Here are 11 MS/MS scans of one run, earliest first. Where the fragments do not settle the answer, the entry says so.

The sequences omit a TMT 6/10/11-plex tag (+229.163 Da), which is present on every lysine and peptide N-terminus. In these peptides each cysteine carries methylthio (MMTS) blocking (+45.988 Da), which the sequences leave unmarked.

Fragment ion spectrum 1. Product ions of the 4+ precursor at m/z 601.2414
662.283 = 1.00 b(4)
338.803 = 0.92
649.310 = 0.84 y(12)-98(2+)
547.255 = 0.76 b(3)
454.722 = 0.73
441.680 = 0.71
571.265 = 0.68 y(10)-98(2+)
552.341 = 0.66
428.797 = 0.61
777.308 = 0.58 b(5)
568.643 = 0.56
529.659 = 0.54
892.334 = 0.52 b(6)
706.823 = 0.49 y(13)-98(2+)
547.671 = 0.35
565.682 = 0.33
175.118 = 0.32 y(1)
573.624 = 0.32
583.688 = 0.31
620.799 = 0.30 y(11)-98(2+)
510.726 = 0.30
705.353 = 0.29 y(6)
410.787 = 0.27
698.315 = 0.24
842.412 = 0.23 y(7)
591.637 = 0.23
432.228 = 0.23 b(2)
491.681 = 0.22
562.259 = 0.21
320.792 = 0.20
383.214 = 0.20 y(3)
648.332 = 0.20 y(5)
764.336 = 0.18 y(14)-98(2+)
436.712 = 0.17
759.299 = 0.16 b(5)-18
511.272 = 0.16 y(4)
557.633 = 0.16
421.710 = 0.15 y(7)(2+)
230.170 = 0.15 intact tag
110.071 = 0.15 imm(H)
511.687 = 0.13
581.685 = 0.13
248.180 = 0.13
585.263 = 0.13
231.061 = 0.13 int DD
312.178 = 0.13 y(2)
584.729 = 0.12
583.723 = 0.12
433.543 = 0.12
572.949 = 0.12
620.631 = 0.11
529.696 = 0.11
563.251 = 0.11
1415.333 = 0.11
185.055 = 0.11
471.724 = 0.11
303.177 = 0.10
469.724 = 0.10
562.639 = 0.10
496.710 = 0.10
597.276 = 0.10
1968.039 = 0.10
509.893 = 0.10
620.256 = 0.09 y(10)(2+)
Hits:
* SDDDDDDGVS[Phospho]TEHGHQAHR (prob. 0.50)
* SDDDDDDGVST[Phospho]EHGHQAHR (prob. 0.45)
The doubt is over which residue is modified.
Protein match: Histidine-rich calcium-binding protein (Hrc, Q9WVE4); Organism: Mus musculus; Measured neutral mass: 2400.936 Da

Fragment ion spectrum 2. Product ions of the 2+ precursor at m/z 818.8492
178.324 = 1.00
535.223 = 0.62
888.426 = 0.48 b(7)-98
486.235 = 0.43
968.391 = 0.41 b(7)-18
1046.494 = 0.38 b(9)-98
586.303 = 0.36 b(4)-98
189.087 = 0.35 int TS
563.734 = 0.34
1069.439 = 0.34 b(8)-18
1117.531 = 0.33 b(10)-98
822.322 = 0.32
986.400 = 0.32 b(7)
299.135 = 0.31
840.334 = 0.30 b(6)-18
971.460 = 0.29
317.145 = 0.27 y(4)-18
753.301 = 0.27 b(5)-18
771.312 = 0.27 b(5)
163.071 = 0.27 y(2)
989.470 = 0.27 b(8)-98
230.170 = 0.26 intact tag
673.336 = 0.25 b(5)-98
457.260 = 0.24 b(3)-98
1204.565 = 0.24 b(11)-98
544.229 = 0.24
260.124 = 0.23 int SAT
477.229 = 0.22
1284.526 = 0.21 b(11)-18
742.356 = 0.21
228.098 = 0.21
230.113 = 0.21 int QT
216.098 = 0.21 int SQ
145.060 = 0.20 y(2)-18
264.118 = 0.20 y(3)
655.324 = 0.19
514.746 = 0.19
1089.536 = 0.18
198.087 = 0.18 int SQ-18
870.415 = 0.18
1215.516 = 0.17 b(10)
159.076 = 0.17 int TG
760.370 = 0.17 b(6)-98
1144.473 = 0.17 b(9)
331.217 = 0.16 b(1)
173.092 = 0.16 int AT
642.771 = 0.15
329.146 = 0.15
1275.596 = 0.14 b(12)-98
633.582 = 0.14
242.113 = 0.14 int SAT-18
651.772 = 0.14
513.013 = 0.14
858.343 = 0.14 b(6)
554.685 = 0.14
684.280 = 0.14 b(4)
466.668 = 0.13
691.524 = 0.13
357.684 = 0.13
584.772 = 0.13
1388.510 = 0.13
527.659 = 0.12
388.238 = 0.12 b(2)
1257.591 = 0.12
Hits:
* TGS[Phospho]ESSQTGASATSG (prob. 0.99)
Elemental formula: C57[13C]4H103N17[15N]O32P; Matched intensity: 57%; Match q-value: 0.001; Protein match: Eukaryotic translation initiation factor 4B (Eif4b, Q8BGD9); Organism: Mus musculus; Measured neutral mass: 1635.684 Da; Cleavage: one end was not made by the enzyme; Residues the ladder does not order: S3-E4, T8-G9, S11-A12, S14-G15

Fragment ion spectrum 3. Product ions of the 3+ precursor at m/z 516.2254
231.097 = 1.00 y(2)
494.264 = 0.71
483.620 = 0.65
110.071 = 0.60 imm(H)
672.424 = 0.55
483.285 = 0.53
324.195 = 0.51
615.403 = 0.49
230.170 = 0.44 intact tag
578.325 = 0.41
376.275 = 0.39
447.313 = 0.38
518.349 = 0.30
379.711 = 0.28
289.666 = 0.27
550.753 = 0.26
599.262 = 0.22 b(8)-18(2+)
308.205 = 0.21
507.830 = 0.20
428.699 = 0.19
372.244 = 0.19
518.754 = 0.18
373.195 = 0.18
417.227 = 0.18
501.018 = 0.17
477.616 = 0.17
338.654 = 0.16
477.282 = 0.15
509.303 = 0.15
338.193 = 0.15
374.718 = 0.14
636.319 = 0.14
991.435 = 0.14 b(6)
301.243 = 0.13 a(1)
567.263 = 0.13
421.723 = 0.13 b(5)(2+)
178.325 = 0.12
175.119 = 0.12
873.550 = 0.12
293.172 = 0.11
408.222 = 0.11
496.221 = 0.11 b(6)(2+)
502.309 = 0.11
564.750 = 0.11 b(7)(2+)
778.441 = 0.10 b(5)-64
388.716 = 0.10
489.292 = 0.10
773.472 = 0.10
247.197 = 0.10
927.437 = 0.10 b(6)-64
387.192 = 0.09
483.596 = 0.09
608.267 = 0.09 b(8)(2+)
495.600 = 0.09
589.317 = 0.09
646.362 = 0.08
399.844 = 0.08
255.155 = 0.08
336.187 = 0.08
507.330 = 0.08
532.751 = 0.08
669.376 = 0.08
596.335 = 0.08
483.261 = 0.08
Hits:
* VM[Oxidation]HTQCHSTPD (prob. 0.90)
Elemental formula: C59[13C]4H100N17[15N]O21S3; Matched intensity: 23%; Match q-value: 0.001; Protein match: Alpha-2-HS-glycoprotein (Ahsg, P29699); Organism: Mus musculus; Measured neutral mass: 1545.654 Da; Cleavage: one end was not made by the enzyme; Residues the ladder does not order: V1-Q5, P10-D11

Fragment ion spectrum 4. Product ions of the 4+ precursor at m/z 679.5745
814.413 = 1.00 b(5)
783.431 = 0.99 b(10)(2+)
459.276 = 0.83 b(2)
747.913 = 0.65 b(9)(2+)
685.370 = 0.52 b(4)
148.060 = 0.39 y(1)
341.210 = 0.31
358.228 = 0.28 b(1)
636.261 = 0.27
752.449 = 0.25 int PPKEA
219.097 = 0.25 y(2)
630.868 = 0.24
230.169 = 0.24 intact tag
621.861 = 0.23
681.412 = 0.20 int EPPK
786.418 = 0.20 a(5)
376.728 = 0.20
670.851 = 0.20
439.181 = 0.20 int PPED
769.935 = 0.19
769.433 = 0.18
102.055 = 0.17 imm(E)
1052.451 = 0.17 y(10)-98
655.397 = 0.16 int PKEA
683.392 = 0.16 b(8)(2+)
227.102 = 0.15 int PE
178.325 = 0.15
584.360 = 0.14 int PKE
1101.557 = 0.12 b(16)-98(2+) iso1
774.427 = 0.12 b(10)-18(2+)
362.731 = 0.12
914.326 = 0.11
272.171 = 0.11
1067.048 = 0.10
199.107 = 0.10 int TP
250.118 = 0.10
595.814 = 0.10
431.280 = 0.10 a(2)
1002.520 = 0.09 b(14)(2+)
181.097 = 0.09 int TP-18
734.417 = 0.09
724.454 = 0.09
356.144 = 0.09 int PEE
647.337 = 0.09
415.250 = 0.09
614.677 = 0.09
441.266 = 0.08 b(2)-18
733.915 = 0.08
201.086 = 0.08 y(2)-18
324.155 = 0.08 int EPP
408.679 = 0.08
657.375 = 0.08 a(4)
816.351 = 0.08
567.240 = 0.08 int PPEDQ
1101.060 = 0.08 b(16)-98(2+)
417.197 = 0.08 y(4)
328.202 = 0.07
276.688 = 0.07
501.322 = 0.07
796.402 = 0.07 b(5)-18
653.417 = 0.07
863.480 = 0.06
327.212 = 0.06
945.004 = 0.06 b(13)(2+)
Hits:
* QTPEEPPKEAPPEDQS[Phospho]PTAE (prob. 0.98)
Elemental formula: C108[13C]8H182N25[15N]2O45P; Matched intensity: 69%; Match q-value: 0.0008; Protein match: Myosin-binding protein C, fast-type (Mybpc2, Q5XKE0); Organism: Mus musculus; Measured neutral mass: 2714.269 Da; Cleavage: one end was not made by the enzyme; Residues the ladder does not order: P3-E4, P6-K8, P11-E13, Q15-S16, P17-T18

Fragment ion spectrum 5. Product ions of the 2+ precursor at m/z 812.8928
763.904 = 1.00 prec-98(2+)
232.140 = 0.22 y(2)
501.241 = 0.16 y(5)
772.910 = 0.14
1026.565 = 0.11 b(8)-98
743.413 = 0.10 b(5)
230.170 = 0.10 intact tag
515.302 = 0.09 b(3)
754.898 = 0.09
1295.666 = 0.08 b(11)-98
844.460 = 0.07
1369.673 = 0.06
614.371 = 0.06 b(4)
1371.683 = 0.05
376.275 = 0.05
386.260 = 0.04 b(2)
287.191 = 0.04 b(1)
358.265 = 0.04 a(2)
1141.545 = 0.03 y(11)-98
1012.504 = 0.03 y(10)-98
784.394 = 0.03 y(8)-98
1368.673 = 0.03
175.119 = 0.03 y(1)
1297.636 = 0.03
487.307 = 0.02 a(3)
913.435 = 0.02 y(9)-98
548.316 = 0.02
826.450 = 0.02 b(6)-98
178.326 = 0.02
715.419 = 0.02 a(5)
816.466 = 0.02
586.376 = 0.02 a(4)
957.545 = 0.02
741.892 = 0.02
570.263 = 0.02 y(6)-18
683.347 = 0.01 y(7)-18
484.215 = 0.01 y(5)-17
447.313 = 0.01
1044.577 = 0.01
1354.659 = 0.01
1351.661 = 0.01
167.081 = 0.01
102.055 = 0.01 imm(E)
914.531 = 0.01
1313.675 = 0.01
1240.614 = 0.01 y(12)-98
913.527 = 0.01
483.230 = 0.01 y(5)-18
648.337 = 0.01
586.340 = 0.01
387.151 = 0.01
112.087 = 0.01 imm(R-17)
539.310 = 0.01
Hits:
* GVQ[Deamidated]VET[Phospho]ISPGDGR (prob. 0.90)
Elemental formula: C62[13C]4H111N17[15N]O27P; Matched intensity: 76%; Protein match: Peptidyl-prolyl cis-trans isomerase FKBP1A (Fkbp1a, P26883); Organism: Mus musculus; Measured neutral mass: 1623.771 Da; Residues the ladder does not order: T6-S8, P9-D11

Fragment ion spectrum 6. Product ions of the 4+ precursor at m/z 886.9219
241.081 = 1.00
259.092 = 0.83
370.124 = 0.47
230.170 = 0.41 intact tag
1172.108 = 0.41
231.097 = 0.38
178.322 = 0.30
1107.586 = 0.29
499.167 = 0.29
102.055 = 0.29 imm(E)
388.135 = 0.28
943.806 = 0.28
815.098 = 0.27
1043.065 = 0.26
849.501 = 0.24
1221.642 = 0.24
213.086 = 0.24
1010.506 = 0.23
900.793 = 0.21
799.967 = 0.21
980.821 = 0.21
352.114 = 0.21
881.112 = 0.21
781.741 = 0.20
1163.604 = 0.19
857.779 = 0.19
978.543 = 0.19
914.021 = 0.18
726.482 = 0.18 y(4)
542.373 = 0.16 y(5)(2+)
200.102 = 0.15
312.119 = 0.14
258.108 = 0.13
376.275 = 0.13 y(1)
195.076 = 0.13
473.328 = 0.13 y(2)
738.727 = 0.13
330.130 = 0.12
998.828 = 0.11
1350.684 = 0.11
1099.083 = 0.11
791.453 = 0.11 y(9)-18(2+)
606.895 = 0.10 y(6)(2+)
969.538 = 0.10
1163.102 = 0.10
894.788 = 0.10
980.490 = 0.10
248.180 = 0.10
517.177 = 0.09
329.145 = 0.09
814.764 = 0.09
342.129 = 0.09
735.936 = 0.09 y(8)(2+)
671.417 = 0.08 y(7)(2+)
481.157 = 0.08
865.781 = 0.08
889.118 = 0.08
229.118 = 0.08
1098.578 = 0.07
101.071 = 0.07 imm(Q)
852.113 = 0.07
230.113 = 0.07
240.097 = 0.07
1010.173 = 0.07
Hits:
* MS[Phospho]DEETEQVEEEAQEEEEKPRPK with an M+1 precursor (prob. 0.65)
* MSDEET[Phospho]EQVEEEAQEEEEKPRPK with an M+1 precursor (prob. 0.20)
* none of these (prob. 0.15)
The doubt is over which residue is modified.
Protein match: Isoform B4e17 of Troponin T, fast skeletal muscle (Tnnt3, Q9QZ47-12); Organism: Mus musculus; Measured neutral mass: 3543.658 Da (M+1 peak)

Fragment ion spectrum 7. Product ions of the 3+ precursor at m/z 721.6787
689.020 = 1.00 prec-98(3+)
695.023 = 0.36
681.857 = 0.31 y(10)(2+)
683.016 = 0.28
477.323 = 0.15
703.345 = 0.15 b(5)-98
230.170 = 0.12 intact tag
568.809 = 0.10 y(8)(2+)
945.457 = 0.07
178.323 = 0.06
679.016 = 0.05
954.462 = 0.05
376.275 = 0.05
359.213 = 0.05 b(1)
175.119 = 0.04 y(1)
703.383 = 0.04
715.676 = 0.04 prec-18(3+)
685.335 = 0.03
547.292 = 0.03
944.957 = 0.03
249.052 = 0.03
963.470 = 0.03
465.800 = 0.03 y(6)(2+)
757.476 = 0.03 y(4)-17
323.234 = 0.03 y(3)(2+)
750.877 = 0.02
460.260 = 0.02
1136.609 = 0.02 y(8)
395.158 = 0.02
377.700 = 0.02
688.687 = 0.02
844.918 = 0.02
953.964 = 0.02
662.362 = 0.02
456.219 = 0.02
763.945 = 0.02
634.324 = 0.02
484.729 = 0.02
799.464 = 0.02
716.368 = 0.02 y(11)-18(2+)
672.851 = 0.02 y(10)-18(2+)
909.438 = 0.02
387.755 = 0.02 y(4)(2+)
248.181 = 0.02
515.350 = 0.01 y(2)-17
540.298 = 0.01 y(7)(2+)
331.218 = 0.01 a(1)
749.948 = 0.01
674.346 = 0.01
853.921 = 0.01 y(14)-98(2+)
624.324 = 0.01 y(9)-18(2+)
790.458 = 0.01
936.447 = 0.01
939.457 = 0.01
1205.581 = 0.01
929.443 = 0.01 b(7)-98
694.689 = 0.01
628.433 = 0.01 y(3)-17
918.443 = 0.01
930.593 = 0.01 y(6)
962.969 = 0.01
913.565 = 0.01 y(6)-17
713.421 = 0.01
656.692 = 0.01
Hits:
* Q[Deamidated]T[Phospho]SSSPEGCGVEIKR (prob. 0.85)
* none of these (prob. 0.15)
Elemental formula: C80[13C]8H150N21[15N]2O33PS2; Matched intensity: 55%; Protein match: DNA repair endonuclease XPF (Ercc4, Q9QZD4); Organism: Mus musculus; Measured neutral mass: 2162.014 Da; Residues the ladder does not order: T2-S5, P6-E7, G10-V11, I13-K14

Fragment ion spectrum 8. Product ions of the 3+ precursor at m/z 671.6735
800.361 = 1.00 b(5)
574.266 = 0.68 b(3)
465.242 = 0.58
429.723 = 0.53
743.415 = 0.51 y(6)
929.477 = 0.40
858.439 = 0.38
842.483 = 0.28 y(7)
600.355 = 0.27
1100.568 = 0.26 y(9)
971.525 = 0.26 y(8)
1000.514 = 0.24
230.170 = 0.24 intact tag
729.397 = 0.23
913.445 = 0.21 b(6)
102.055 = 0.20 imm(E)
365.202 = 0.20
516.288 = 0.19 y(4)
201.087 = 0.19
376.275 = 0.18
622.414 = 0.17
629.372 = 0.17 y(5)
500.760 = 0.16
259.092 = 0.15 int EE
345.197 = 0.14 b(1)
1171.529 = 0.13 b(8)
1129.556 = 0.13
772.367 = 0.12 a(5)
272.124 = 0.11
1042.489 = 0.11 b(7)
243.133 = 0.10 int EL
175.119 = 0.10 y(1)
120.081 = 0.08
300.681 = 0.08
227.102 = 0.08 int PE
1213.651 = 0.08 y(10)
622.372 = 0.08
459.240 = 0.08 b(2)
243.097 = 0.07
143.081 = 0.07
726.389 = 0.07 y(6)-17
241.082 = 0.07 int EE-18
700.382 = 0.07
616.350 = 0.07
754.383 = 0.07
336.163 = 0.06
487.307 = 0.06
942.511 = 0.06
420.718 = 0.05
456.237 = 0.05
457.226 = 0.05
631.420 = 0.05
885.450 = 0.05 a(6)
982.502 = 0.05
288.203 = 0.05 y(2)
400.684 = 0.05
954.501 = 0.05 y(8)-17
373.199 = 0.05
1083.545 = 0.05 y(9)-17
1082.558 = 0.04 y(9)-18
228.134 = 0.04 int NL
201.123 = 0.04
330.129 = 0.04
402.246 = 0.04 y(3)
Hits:
* N[Deamidated]NDPELEEVNLNNIR (prob. 0.95)
Elemental formula: C81[13C]4H138N23[15N]O32; Matched intensity: 53%; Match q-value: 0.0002; Protein match: Tropomodulin-1 (Tmod1, P49813); Organism: Mus musculus; Measured neutral mass: 2011.999 Da; Residues the ladder does not order: P4-E5

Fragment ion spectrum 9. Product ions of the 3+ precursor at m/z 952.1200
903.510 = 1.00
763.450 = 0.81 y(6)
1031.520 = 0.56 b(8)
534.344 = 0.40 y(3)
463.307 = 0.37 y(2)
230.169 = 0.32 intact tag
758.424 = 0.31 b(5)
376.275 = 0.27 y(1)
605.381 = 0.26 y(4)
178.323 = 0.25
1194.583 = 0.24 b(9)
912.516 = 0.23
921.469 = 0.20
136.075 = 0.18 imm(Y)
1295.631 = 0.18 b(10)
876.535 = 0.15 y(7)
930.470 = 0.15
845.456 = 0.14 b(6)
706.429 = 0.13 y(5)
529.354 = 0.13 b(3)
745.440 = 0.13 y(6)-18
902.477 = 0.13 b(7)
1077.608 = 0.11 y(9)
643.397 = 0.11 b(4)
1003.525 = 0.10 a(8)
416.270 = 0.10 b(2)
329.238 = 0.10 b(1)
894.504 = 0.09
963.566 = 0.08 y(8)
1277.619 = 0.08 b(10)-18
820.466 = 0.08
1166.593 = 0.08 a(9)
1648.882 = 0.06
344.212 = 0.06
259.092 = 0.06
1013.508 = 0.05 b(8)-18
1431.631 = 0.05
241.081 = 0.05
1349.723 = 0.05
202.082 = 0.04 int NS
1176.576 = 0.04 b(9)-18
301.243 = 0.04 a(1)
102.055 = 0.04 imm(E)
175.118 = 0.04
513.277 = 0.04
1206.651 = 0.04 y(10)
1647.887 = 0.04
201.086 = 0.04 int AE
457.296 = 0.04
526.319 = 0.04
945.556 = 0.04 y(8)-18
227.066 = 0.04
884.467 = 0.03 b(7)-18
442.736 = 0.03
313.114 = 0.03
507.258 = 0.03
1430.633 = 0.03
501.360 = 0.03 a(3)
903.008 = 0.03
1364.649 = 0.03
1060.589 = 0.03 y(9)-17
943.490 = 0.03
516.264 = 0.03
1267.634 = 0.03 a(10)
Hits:
* VSINDSGEYTCMAENSIGTAASK with an M+2 precursor (prob. 0.99)
Elemental formula: C112[13C]8H196N28[15N]2O43S3; Matched intensity: 68%; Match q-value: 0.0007; Protein match: Titin (Ttn, A2ASS6); Organism: Mus musculus; Measured neutral mass: 2853.338 Da (M+2 peak); Residues the ladder does not order: C11-A13

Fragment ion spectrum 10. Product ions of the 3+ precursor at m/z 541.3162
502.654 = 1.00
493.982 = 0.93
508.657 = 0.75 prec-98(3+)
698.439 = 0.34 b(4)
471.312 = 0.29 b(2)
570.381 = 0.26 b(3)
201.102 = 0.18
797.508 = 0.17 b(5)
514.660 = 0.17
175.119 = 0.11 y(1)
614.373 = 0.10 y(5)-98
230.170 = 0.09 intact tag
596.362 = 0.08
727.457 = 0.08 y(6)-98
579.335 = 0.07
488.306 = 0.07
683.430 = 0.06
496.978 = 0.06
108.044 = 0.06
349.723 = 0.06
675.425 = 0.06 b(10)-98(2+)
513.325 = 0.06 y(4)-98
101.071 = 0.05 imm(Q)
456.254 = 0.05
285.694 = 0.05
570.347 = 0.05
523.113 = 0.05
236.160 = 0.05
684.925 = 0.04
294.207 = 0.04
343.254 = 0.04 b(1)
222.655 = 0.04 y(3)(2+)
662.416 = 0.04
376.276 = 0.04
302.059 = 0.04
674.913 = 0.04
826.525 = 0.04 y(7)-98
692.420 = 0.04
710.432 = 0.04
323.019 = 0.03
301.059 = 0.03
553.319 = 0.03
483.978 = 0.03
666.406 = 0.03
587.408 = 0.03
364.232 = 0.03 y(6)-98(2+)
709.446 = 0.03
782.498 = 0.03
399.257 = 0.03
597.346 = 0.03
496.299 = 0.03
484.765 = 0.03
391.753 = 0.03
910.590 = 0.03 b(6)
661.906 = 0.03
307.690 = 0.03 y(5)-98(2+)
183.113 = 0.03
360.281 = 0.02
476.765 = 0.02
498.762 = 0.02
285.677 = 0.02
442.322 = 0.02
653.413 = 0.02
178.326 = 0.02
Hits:
* LQVQVLTS[Phospho]LRR (prob. 0.90)
* LQVQVLT[Phospho]SLRR (prob. 0.05)
The doubt is over which residue is modified.
Elemental formula: C65[13C]4H126N20[15N]O21P; Matched intensity: 40%; Measured neutral mass: 1620.927 Da; Cleavage: one end was not made by the enzyme; Residues the ladder does not order: T7-S8, L9-R10

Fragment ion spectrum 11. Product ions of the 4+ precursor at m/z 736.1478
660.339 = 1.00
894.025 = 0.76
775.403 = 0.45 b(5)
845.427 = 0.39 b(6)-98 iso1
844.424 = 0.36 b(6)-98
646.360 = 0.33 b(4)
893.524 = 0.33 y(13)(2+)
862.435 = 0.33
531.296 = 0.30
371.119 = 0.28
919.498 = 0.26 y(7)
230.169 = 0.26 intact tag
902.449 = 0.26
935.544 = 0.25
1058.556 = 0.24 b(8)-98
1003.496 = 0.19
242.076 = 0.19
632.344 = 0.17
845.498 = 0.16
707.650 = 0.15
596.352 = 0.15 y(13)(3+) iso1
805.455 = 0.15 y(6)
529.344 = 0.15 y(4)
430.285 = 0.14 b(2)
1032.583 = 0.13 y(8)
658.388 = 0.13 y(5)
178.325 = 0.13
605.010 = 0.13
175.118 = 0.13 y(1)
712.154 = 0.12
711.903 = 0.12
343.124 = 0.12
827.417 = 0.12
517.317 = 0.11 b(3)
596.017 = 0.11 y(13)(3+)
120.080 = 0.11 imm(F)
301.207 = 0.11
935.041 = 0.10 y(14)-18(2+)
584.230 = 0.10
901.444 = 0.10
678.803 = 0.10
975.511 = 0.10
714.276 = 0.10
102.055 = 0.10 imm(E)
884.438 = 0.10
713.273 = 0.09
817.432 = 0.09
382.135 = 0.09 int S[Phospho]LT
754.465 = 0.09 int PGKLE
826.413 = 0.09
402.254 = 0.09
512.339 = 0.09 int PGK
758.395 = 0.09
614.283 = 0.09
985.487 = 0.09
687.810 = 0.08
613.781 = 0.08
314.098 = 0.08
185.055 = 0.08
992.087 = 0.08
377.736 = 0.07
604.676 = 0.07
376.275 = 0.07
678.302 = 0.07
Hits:
* TVSQ[Deamidated]ES[Phospho]LTPGKLEINFEQLLR (prob. 0.90)
Elemental formula: C122[13C]8H216N29[15N]2O43P; Matched intensity: 39%; Protein match: Nexilin (Nexn, Q7TPW1); Organism: Mus musculus; Measured neutral mass: 2940.562 Da; Residues the ladder does not order: T1-V2, S6-T8, P9-E13, Q18-L20

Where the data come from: Source species: Mus musculus. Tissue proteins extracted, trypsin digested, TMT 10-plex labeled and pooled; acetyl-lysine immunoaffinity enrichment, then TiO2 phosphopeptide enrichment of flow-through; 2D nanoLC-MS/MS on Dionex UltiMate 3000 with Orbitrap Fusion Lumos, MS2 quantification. The proteins had been digested by trypsin. The instrument was Orbitrap Fusion Lumos.